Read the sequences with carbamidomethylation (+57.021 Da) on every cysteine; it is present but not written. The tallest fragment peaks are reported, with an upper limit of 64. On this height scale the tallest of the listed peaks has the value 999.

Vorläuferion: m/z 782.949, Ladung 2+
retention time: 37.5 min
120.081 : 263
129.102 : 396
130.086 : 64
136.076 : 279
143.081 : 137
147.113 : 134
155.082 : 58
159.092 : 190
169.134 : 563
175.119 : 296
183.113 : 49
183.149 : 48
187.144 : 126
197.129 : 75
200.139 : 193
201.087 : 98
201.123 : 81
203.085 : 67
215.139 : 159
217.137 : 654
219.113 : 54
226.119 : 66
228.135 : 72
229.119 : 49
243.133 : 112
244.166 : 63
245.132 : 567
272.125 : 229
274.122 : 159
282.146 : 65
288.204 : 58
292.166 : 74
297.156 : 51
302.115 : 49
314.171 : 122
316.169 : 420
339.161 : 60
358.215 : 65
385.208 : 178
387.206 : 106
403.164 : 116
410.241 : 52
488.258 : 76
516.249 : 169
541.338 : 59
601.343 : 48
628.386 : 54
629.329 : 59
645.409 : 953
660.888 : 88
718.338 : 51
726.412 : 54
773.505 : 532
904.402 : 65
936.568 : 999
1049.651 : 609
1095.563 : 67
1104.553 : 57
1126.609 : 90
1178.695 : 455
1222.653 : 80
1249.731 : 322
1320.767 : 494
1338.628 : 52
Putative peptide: LMAAELYKPFIIR
Estimated confidence: 0.99
Modified residues: none; Calculated monoisotopic mass: 1563.8847 Da; Bond coverage: 10 of 12; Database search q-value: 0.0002
Fragment assignments:
120.081,imm F
136.076,imm Y
143.081,int. AA
175.119,y(1)
201.087,int. AE
203.085,int. MA
215.139,int. EL-CO
217.137,a(2)
243.133,int. EL
245.132,b(2)
272.125,int. AAE
274.122,int. MAA
288.204,y(2)
292.166,int. YK
314.171,int. AEL
316.169,b(3)
358.215,int. PFI
385.208,int. AAEL
387.206,b(4)
403.164,int. MAAE
488.258,a(5)
516.249,b(5)
628.386,y(5)-NH3
629.329,b(6)
645.409,y(5)
660.888,y(11)^2+
726.412,y(12)^2+
773.505,y(6)
936.568,y(7)
1049.651,y(8)
1178.695,y(9)
1249.731,y(10)
1320.767,y(11)

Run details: The peptides result from digestion with trypsin. Spectra were recorded on Q Exactive HF using HCD fragmentation.